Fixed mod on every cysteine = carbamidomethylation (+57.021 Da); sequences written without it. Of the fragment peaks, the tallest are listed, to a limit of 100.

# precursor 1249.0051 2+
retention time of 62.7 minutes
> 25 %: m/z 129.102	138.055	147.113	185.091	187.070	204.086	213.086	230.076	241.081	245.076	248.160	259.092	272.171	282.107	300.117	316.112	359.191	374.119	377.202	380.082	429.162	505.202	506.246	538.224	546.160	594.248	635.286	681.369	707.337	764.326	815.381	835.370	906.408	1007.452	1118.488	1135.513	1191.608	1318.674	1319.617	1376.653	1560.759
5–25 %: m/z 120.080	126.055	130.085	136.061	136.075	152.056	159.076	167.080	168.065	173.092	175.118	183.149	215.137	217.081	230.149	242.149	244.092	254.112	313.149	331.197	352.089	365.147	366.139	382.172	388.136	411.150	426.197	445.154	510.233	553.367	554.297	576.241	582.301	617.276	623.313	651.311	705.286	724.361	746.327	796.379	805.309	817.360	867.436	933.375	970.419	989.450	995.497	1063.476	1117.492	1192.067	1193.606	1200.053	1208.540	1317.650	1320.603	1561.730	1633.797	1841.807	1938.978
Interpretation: (+42.01)-AADEEPDS(+79.97)PSGALQTAAEEEETK
Conf.: secure
Not ruled out: none
Calculated mass: 2496.0065 Da | Matched intensity: 65% | Cleavages seen: 17 of 22 | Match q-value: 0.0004 | Organism: Mus musculus | Measured neutral mass: 2495.996 Da
What each peak is:
| m/z | ion |
|---|---|
| 129.10 | y1-H2O |
| 130.09 | y1-NH3 |
| 147.11 | y1 |
| 159.08 | internal-AD-CO |
| 167.08 | b2-H2O |
| 173.09 | internal-TA |
| 185.09 | b2 |
| 187.07 | internal-AD |
| 213.09 | internal-PD |
| 217.08 | internal-DE-CO |
| 230.15 | y2-H2O |
| 241.08 | internal-EE-H2O |
| 242.15 | internal-LQ |
| 245.08 | internal-DE |
| 248.16 | y2 |
| 259.09 | internal-EE |
| 282.11 | b3-H2O |
| 300.12 | b3 |
| 313.15 | internal-PSGA |
| 316.11 | internal-ADE |
| 352.09 | internal-S(+79.97)PS |
| 359.19 | y3-H2O |
| 374.12 | internal-DEE |
| 377.20 | y3 |
| 380.08 | internal-PDS(+79.97) |
| 388.14 | internal-EEE |
| 411.15 | b4-H2O |
| 429.16 | b4 |
| 445.15 | internal-ADEE |
| 506.25 | y4 |
| 554.30 | internal-PSGALQ |
| 617.28 | y5-H2O |
| 635.29 | y5 |
| 651.31 | y12-H2O++ |
| 746.33 | y6-H2O |
| 764.33 | y6 |
| 815.38 | y16-H3PO4++ |
| 817.36 | y7-H2O |
| 835.37 | y7 |
| 906.41 | y8 |
| 970.42 | y18++ |
| 989.45 | y9-H2O |
| 1007.45 | y9 |
| 1117.49 | y10-H2O |
| 1118.49 | y10-NH3 |
| 1135.51 | y10 |
| 1319.62 | y12 |
| 1376.65 | y13 |
| 1560.76 | y15 |

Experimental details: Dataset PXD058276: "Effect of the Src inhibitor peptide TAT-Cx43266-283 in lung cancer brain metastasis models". Organism: Mus musculus. Experimental condition: extract: phosphopeptides (titanium dioxide enrichment). The peptides result from digestion with trypsin. The instrument used was Q Exactive.